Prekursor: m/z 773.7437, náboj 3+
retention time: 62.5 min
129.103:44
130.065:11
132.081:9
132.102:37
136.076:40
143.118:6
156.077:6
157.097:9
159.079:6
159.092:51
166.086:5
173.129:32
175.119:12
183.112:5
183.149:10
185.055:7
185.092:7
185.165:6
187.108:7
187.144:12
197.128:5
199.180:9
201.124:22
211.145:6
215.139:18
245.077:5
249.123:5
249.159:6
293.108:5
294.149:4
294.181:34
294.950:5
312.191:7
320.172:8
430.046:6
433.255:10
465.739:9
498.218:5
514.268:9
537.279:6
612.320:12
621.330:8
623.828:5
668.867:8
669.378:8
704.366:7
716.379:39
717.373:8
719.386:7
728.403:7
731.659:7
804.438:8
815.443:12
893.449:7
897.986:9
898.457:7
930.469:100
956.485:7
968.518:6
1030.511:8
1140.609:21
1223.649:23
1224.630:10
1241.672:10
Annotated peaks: y1 +L 132.102 | b2 +YR 320.172 | b3 +I 433.255 | b6 +PAD 716.379 | b7 +V 815.443 | b8 +D 930.469 | b8++ 465.739 | b9++ +P 514.268 | b10 +L 1140.609 | b11 +T 1241.672 | b11++ 621.330 | b13++ +IT 728.403 | b11-H2O 1223.649 | b11-NH3 1224.630 | b11-H2O++ 612.320 | b12-H2O++ 668.867 | b13-H2O++ 719.386 | internal GV-CO 129.103 | internal GV 157.097 | internal SL-CO 173.129 | internal SL-H2O 183.112 | internal IP-CO 183.149 | internal LT-CO 187.144 | internal LT-H2O 197.128 | internal SL 201.124 | internal IP 211.145 | internal LT 215.139 | internal PLT-H2O 294.181 | internal PLT 312.191 | internal PADVD 498.218 | Y immonium 136.076
Sequence: YRIPADVDPLTITSSLSSDGVL
Confidence: probable
Other candidates: none
Mods: none; Formula: C102H167N25O36; Precursor mass error: +3.8 ppm; Matched intensity: 68%; Taxon: Homo sapiens; Order taken from the database: Y1-R2, P4-D6, I12-T13, S14-V21

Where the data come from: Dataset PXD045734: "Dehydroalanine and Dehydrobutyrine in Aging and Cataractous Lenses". Sample source (organism): Homo sapiens. The sample: material: lens fiber cells; extract: urea-insoluble fraction; lens region: outer nucleus. enzyme=trypsin. Peptides were fragmented with HCD and the spectra were recorded on Q Exactive.